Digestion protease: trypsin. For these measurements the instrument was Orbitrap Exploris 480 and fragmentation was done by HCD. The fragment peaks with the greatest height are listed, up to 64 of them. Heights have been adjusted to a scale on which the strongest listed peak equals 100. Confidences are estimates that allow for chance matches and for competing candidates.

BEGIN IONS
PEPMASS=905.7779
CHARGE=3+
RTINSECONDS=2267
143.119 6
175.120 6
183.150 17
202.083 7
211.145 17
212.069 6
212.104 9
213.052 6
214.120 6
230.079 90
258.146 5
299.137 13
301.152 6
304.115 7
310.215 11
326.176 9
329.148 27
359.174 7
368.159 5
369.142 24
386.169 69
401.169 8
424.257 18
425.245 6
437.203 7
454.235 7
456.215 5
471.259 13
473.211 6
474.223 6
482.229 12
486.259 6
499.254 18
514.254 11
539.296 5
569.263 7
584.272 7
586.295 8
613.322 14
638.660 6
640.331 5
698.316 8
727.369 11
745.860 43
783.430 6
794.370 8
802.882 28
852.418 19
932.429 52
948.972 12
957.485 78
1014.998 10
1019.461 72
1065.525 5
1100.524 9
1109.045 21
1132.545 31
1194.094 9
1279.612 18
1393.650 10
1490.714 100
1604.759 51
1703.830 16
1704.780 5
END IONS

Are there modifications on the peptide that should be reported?
Negative.

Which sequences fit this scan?
1. DNVGISTDPIVNPNFISPHNFMMR	0.99

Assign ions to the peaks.
1490.714: y12, 230.079: b2, 957.485: y16++, 1019.461: y8, 386.169: b4, 932.429: y7, 1604.759: y13, 745.860: y12++, 1132.545: y9, 802.882: y13++, 329.148: b3, 369.142: b4-NH3, 1109.045: y19++, 852.418: y14++, 424.257: int(PIVN), 499.254: b5, 1279.612: y10, 211.145: int(PI), 183.150: int(PI-CO), 1703.830: y14, 471.259: a5, 482.229: b5-NH3, 948.972: y16-NH3++, 310.215: int(PIV), 1393.650: y11, 1014.998: y17++, 1194.094: y21++, 1100.524: y19-NH3++, 212.104: int(NP), 326.176: int(DPI), 401.169: int(STDP), 698.316: y5, 794.370: y13-NH3++, 304.115: int(STD), 202.083: a2, 437.203: y3, 569.263: b6-NH3, 584.272: y4, 359.174: int(PNF), 425.245: int(DPIV), 301.152: a3, 175.120: y1, 213.052: b2-NH3, 212.069: b2-H2O, 214.120: int(NV), 368.159: b4-H2O, 1065.525: y18++, 258.146: int(GIS)

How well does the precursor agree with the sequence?
The expected m/z is 905.7721, making the error +6.4 ppm.

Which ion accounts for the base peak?
Peak m/z 1490.714 -> y12: the last 12 residues (PNFISPHNFMMR), charge 1+.

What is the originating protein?
Adenylyl-sulfate reductase subunit alpha (aprA, A0A4P6HRV0, Solidesulfovibrio carbinolicus), residues 520 to 543.